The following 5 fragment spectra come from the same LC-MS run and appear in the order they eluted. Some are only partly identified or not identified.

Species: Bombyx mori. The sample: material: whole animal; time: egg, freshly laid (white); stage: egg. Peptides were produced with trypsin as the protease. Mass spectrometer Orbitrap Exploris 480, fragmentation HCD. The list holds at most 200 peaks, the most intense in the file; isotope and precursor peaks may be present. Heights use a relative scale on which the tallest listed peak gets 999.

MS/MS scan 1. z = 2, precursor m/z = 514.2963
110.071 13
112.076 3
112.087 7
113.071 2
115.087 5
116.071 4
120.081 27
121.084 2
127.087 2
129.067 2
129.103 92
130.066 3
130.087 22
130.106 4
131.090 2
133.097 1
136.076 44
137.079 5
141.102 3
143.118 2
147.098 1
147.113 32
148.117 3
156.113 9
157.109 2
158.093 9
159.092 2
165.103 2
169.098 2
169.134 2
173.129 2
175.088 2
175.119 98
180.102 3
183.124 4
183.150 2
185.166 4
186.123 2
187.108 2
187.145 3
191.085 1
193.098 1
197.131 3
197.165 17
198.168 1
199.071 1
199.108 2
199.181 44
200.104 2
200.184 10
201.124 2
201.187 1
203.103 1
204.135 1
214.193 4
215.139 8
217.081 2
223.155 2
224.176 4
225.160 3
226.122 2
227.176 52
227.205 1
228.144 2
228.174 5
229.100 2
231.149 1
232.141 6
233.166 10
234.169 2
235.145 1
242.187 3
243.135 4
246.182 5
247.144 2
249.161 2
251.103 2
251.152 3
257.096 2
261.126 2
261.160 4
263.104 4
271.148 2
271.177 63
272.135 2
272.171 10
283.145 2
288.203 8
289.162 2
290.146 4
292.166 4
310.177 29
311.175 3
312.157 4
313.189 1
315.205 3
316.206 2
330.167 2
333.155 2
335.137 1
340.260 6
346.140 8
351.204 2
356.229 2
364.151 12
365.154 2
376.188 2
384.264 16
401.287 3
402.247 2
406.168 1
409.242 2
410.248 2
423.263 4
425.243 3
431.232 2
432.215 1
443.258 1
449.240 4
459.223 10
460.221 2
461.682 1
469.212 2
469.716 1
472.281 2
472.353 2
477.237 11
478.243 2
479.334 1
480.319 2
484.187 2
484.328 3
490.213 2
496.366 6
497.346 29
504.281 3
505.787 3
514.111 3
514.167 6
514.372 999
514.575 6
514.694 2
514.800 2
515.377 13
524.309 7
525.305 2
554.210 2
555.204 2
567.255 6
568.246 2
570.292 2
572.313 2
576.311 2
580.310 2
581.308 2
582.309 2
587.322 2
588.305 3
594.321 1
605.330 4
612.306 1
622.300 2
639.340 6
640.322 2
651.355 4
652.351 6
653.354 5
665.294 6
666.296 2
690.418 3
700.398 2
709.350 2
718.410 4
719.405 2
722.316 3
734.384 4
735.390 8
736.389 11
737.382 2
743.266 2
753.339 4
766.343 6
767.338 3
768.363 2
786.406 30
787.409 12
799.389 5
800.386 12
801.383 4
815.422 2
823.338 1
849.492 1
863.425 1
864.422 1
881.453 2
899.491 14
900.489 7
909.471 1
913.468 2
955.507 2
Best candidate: KIFDTIYK, 0.99
Elemental formula: C50H78N10O13; Share of listed intensity explained: 19%; Backbone bonds with an ion: 7 of 7; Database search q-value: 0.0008
Matched peaks:
y1	147.113
y2	310.177
y3	423.263
y4	524.309
y5	639.340
y6	786.406
y7	899.491
b2	242.187
b4	504.281
b5	605.330
b6	718.410
y1-H2O	129.103
y1-NH3	130.087
y2-H2O	292.166
b2-H2O	224.176
b2-NH3	225.160
b5-H2O	587.322
b5-NH3	588.305
b6-H2O	700.398
a2	214.193
a6	690.418
prec-NH3 2+	505.787
DTI-H2O internal	312.157
DTI internal	330.167
FDT-H2O internal	346.140
FDT internal	364.151
IFD internal	376.188
IFDT internal	477.237
immonium F	120.081
immonium Y	136.076
immonium F M+1	121.084
y1-H2O M+1	130.106
y1-NH3 M+1	131.090
immonium Y M+1	137.079
y1 M+1	148.117
FDT internal M+1	365.154
IFDT internal M+1	478.243
y6 M+1	787.409
y7 M+1	900.489

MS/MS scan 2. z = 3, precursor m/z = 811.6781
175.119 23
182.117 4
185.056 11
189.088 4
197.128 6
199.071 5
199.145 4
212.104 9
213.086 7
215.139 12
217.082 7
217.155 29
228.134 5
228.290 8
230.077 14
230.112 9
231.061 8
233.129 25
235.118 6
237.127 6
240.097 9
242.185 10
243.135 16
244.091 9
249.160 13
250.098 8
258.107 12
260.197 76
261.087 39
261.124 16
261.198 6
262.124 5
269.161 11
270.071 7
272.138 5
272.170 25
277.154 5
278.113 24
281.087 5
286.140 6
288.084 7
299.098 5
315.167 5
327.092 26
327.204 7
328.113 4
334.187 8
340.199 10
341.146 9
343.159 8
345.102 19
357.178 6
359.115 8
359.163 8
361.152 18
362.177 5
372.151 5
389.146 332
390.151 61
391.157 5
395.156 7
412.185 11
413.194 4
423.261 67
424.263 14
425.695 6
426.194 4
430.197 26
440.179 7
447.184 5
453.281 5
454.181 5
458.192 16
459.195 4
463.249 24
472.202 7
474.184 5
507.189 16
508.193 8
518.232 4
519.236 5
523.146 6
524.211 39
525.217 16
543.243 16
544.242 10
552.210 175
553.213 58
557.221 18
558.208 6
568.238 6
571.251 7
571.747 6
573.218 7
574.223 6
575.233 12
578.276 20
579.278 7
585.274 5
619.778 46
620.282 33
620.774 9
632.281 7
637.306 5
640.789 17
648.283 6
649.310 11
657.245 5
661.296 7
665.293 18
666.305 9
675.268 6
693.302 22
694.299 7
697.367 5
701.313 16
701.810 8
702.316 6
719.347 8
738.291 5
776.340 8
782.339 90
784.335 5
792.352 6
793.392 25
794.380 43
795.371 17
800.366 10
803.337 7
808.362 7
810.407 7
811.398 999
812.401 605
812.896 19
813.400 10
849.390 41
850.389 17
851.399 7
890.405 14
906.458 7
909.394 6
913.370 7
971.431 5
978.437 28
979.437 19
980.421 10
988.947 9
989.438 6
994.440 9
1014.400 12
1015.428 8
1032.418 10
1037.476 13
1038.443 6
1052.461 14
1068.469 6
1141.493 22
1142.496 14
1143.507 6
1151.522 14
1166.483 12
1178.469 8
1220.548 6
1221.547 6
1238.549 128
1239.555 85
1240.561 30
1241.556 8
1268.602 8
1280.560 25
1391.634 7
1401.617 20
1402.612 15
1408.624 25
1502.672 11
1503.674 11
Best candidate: DN[Deamidated]GGIDTEQTYPYEGVDDKC[Carbamidomethyl]R, 0.95
Elemental formula: C100H149N27O42S; Share of listed intensity explained: 20%; Backbone bonds with an ion: 15 of 20; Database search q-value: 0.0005
Matched peaks:
y1	175.119
y3	463.249
y4	578.276
y5	693.302
y7	849.390
y8	978.437
y9	1141.493
y9 2+	571.251
y10	1238.549
y10 2+	619.778
y11	1401.617
y11 2+	701.313
y12	1502.672
b2	231.061
b3	288.084
b4	345.102
b5	458.192
b6	573.218
b10	1032.418
y10-H2O	1220.548
b3-H2O	270.071
b4-H2O	327.092
b5-H2O	440.179
b7-NH3	657.245
b9-H2O	913.370
b10-H2O	1014.400
b11-NH3	1178.469
a5	430.197
GGI internal	228.134
N[Deamidated]GG internal	230.077
GID internal	286.140
DTEQ internal	474.184
b5 M+1	459.195
y4 M+1	579.278
y10 2+ M+1	620.282
y5 M+1	694.299
y11 2+ M+1	701.810
y11 2+ M+2	702.316
y7 M+1	850.389
y7 M+2	851.399
y8 M+1	979.437
y9 M+1	1142.496
y9 M+2	1143.507
y10-H2O M+1	1221.547
y10 M+1	1239.555
y10 M+2	1240.561
y10 M+3	1241.556
y11 M+1	1402.612
y12 M+1	1503.674

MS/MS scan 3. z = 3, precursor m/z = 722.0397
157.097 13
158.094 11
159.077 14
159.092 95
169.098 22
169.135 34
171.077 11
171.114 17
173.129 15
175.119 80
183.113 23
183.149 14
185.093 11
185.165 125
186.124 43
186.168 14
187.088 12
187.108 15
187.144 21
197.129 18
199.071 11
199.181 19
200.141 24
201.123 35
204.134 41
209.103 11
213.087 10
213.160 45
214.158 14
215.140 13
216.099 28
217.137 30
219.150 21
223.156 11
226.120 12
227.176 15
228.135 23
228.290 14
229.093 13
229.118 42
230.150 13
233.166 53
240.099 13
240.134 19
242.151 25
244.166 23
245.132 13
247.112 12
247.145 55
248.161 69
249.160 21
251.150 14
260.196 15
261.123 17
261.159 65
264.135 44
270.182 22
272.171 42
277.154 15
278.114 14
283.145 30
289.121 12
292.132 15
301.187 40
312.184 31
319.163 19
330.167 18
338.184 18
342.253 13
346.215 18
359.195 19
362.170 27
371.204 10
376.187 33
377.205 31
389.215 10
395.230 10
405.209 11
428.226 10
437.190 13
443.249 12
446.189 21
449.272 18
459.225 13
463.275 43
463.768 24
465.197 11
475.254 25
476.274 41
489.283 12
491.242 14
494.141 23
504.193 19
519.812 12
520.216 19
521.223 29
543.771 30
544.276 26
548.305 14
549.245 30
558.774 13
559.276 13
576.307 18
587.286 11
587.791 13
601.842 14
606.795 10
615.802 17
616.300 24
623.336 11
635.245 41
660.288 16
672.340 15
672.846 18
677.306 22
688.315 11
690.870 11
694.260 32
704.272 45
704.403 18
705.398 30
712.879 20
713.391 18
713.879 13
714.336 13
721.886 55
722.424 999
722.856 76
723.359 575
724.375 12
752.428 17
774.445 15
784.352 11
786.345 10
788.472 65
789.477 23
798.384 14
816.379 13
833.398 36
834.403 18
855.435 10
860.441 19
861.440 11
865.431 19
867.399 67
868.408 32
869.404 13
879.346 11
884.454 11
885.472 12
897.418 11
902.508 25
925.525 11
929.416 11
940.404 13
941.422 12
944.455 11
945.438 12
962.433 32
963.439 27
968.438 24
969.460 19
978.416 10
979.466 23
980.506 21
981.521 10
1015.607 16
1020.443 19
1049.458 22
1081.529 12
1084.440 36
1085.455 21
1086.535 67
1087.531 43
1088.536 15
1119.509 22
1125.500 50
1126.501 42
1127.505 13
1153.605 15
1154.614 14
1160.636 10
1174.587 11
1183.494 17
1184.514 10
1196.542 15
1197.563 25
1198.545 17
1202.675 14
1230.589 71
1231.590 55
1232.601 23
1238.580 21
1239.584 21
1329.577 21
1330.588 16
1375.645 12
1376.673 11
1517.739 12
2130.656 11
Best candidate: KAGLYIAAHLYEGVQC[Carbamidomethyl]QNK isolated at M+1, 0.80; or something else, 0.20
Matched peaks:
y2	261.159
y3	389.215
y4	549.245
y5	677.306
y7	833.398
y8	962.433
y9	1125.500
y10	1238.580
y11	1375.645
y11 2+	688.315
y13	1517.739
b2	200.141
b8	788.472
b9	925.525
b9 2+	463.275
b10 2+	519.812
y3-H2O	371.204
y5-NH3	660.288
y7-NH3	816.379
b2-NH3	183.113
b3-NH3	240.134
b8 M+1	789.477
y7 M+1	834.403
y8 M+1	963.439
y9 M+1	1126.501
y9 M+2	1127.505
y10 M+1	1239.584

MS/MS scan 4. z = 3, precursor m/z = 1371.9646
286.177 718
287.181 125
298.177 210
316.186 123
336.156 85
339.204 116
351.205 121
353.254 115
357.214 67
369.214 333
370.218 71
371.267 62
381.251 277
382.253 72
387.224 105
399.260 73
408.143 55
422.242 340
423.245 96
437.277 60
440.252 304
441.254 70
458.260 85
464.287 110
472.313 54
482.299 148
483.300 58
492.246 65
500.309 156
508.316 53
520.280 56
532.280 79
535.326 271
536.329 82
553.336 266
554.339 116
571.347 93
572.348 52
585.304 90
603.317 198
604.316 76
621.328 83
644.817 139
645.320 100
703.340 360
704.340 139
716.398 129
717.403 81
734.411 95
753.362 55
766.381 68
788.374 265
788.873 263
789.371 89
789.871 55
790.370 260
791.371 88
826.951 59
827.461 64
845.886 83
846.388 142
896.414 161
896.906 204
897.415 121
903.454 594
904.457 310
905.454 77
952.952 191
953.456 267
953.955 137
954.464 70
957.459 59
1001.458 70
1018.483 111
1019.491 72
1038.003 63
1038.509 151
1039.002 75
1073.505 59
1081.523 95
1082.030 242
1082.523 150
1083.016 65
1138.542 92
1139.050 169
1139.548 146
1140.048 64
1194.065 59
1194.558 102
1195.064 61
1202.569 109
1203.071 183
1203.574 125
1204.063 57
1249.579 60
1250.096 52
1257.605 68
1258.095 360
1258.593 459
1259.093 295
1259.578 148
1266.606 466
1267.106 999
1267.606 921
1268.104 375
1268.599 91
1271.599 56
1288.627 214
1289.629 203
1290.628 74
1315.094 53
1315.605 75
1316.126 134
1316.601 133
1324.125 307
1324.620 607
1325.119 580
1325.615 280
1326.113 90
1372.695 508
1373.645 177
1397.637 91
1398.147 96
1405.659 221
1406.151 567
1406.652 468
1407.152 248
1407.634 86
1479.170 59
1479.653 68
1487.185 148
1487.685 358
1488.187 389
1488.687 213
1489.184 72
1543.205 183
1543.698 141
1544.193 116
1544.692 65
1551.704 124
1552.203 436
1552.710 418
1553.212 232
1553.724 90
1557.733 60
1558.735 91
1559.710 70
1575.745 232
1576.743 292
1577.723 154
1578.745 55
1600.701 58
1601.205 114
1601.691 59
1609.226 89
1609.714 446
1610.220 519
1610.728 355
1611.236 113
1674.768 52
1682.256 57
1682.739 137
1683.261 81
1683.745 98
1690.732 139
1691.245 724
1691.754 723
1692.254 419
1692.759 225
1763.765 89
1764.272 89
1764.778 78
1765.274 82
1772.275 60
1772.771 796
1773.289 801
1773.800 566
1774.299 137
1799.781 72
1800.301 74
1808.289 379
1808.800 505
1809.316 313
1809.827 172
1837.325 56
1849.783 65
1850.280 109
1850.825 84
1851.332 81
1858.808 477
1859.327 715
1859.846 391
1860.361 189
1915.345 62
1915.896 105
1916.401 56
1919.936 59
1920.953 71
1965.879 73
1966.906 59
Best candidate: ALTITAYYDEYYN[Deamidated]QQNSGILTDATDRNDLSPNSETR, 0.75; or ALTITAYYDEYYNQQN[Deamidated]SGILTDATDRNDLSPNSETR, 0.15
Matched peaks (top candidate):
y4	492.246
y6	703.340
y7	790.370
y8	903.454
y9	1018.483
y11	1288.627
y11 2+	644.817
y14	1575.745
y14 2+	788.374
y15 2+	845.886
y16 2+	896.414
y17 2+	952.952
y19 2+	1038.003
y20 2+	1081.523
y21 2+	1138.542
y22 2+	1202.569
y23 2+	1266.606
y24 2+	1324.125
y25 2+	1405.659
y26 2+	1487.185
y27 2+	1551.704
y28 2+	1609.226
y29 2+	1690.732
y30 2+	1772.275
b3	286.177
b4	399.260
b5	500.309
b6	571.347
b7	734.411
y9-NH3	1001.458
y11-NH3	1271.599
y13-NH3	1487.685
y14-H2O	1557.733
y22-NH3 2+	1194.065
y23-H2O 2+	1257.605
y23-NH3 2+	1258.095
y27-NH3 2+	1543.205
y28-NH3 2+	1600.701
y30-NH3 2+	1763.765
b4-H2O	381.251
b5-H2O	482.299
b6-H2O	553.336
b7-H2O	716.398
a4	371.267
a5	472.313
LSP internal	298.177
TIT internal	316.186
TAY internal	336.156
TITA internal	387.224
YDE internal	408.143
b3 M+1	287.181
b4-H2O M+1	382.253
b5-H2O M+1	483.300
b6-H2O M+1	554.339
b6 M+1	572.348
y11 2+ M+1	645.320
y6 M+1	704.340
b7-H2O M+1	717.403
y14 2+ M+1	788.873
y14 2+ M+2	789.371
y14 2+ M+3	789.871
y7 M+1	791.371
y15 2+ M+1	846.388
y8 M+1	904.457
y8 M+2	905.454
y17 2+ M+1	953.456
y17 2+ M+2	953.955
y17 2+ M+3	954.464
y9 M+1	1019.491
y19 2+ M+1	1038.509
y19 2+ M+2	1039.002
y20 2+ M+1	1082.030
y20 2+ M+2	1082.523
y20 2+ M+3	1083.016
y21 2+ M+1	1139.050
y21 2+ M+2	1139.548
y21 2+ M+3	1140.048
y22-NH3 2+ M+1	1194.558
y22-NH3 2+ M+2	1195.064
y22 2+ M+1	1203.071
y22 2+ M+2	1203.574
y23-NH3 2+ M+1	1258.593
y23-NH3 2+ M+2	1259.093
y23 2+ M+1	1267.106
y23 2+ M+2	1267.606
y23 2+ M+3	1268.104
y11 M+1	1289.629
y11 M+2	1290.628
y24 2+ M+1	1324.620
y24 2+ M+2	1325.119
y24 2+ M+3	1325.615
y25 2+ M+1	1406.151
y25 2+ M+2	1406.652
y25 2+ M+3	1407.152
y13-NH3 M+1	1488.687
y27-NH3 2+ M+1	1543.698
y27-NH3 2+ M+2	1544.193
y27-NH3 2+ M+3	1544.692
y27 2+ M+1	1552.203
y27 2+ M+2	1552.710
y27 2+ M+3	1553.212
y14-H2O M+1	1558.735
y14 M+1	1576.743
y28-NH3 2+ M+1	1601.205
y30-NH3 2+ M+1	1764.272
y30-NH3 2+ M+2	1764.778
y30-NH3 2+ M+3	1765.274

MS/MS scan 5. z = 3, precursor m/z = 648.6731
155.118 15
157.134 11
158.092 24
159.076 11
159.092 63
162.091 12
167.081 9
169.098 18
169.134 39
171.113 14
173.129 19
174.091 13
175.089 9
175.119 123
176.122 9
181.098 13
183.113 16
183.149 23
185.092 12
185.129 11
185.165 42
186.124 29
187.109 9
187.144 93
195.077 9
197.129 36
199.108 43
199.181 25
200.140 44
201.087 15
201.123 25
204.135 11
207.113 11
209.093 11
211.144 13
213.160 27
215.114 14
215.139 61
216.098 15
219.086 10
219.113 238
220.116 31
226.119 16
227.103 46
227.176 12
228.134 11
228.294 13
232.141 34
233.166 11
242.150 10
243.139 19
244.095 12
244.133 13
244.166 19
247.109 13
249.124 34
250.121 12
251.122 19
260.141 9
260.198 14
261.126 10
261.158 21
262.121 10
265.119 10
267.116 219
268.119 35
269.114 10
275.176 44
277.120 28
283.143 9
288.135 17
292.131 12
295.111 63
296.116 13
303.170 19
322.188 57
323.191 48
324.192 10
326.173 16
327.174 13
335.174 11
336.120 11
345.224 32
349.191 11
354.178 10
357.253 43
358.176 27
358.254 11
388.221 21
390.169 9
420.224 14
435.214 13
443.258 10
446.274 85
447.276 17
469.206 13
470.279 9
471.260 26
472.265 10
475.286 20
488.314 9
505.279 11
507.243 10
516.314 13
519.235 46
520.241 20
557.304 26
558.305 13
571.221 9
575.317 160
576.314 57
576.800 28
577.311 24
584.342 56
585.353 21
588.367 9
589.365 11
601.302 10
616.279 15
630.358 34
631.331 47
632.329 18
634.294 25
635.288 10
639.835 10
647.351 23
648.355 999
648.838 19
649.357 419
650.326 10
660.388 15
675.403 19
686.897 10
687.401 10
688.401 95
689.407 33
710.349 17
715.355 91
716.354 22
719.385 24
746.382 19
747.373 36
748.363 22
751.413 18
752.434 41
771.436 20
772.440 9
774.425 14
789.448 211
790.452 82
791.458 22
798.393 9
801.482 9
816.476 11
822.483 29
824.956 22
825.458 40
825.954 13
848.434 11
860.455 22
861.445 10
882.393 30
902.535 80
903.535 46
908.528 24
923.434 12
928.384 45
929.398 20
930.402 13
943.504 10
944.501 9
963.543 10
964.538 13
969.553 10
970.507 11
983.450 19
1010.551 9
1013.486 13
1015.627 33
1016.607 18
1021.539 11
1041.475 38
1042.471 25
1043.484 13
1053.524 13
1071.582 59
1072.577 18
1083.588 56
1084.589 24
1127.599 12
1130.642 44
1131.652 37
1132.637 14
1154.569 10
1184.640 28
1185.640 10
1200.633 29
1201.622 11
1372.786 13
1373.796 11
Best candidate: YMFEGGKDIITLETLGR isolated at M+1, 0.99
Elemental formula: C87H139N21O27S; Share of listed intensity explained: 28%; Backbone bonds with an ion: 13 of 16; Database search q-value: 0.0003
Matched peaks:
y1	175.119
y2	232.141
y3	345.224
y4	446.274
y5	575.317
y6	688.401
y7	789.448
y8	902.535
y9	1015.627
y10	1130.642
y13	1372.786
y13 2+	686.897
y14 2+	751.413
y15 2+	824.956
b2	295.111
b4	571.221
b8	928.384
b9	1041.475
b10	1154.569
y1-NH3	158.092
y2-NH3	215.114
y5-H2O	557.304
y7-H2O	771.436
y8-NH3 2+	443.258
a2	267.116
a9	1013.486
EGG internal	244.095
GGKD internal	358.176
y1 M+1	176.122
a2 M+1	268.119
b2 M+1	296.116
y4 M+1	447.276
y5-H2O M+1	558.305
y13 2+ M+1	687.401
y6 M+1	689.407
y7-H2O M+1	772.440
y7 M+1	790.452
y7 M+2	791.458
y15 2+ M+1	825.458
y15 2+ M+2	825.954
y8 M+1	903.535
b9 M+1	1042.471
y10 M+1	1131.652
y13 M+1	1373.796